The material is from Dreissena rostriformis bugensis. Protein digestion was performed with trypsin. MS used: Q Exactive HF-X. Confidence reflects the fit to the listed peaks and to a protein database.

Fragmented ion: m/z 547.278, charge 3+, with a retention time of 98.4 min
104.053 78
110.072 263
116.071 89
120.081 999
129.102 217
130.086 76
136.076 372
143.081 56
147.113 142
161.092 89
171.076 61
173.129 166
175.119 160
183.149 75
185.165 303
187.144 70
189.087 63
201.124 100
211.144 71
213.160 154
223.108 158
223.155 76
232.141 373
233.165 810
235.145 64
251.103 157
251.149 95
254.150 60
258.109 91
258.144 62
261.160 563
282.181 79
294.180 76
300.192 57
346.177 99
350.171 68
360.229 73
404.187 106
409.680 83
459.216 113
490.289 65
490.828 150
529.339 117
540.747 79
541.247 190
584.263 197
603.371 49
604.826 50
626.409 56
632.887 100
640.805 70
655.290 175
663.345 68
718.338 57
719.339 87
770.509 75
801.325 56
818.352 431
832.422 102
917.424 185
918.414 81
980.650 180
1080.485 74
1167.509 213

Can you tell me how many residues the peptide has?
14 amino acid residues.

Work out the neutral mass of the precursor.
The neutral mass is 1638.812 Da, from (m/z − 1.00728) × 3.

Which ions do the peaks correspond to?
110.072 [immonium H]; 120.081 [immonium F]; 136.076 [immonium Y]; 173.129 [int(IS-CO)]; 175.119 [y1]; 185.165 [int(LV-CO)]; 201.124 [int(IS)]; 213.160 [int(LV)]; 223.108 [int(SY-CO)]; 232.141 [y2]; 233.165 [a2]; 251.103 [int(SY)]; 261.160 [b2]; 282.181 [int(VIS-H2O)]; 300.192 [int(VIS)]; 350.171 [int(SYV)]; 360.229 [b3]; 404.187 [y4]; 409.680 [y7^2+]; 459.216 [y8^2+]; 540.747 [y9^2+]; 541.247 [y5]; 584.263 [y10^2+]; 640.805 [y11^2+]; 655.290 [y6]; 801.325 [y7-NH3]; 818.352 [y7]; 917.424 [y8]; 1080.485 [y9]; 1167.509 [y10]

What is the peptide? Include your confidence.
FLVISYVYNHGDGR
Match confidence: 0.99
Alternatives: none found

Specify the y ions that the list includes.
y1, y2, y4, y5, y6, y7, y8, y9, y10 and y11.

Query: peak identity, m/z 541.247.
The peak at m/z 541.247 is y5: the last 5 residues (HGDGR), charge 1+.

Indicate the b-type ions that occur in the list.
b2 and b3.

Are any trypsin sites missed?
Zero.